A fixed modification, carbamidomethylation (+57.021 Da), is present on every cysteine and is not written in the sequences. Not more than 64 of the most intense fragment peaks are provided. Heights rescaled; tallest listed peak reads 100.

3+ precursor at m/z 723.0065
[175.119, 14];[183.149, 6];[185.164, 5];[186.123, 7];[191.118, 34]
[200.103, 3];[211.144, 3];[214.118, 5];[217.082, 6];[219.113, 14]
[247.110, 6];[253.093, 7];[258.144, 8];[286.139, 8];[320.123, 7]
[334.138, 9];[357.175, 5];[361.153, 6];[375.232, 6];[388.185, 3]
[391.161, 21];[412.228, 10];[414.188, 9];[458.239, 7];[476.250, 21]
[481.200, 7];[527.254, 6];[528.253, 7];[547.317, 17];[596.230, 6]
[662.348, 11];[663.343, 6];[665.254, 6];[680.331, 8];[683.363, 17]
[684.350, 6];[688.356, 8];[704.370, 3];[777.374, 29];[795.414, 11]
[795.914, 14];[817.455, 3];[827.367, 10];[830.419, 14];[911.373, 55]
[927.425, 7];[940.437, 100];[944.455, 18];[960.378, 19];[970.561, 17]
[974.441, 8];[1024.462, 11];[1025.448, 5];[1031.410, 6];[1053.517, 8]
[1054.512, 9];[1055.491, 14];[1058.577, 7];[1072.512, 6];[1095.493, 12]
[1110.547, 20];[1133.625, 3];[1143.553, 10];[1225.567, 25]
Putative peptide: HDEVDSLDLAQNFGVDHQK (confidence 99%)
Modified residues: none; Theoretical neutral mass: 2165.9978 Da; Share of listed intensity explained: 31%; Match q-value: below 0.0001; Residues whose order the peaks leave open: H1-D2, E3-V4, S6-D8, F13-V15, H17-K19
Ion assignments: b2 (253.093) | y2-NH3 (258.144) | y3 (412.228) | b4 (481.200) | y4 (527.254) | y9-NH3++ (528.253) | b5 (596.230) | b6-H2O (665.254) | y14-H2O++ (777.374) | y7 (830.419) | b8 (911.373) | y8-NH3 (927.425) | y8 (944.455) | b9 (1024.462) | y9-H2O (1054.512) | y9-NH3 (1055.491) | y9 (1072.512) | b10 (1095.493) | y10 (1143.553)

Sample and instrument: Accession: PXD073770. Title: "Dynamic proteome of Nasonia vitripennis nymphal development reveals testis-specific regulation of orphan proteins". The sample derives from Nasonia vitripennis. Proteins were cut into peptides with trypsin. Acquired on Q Exactive HF.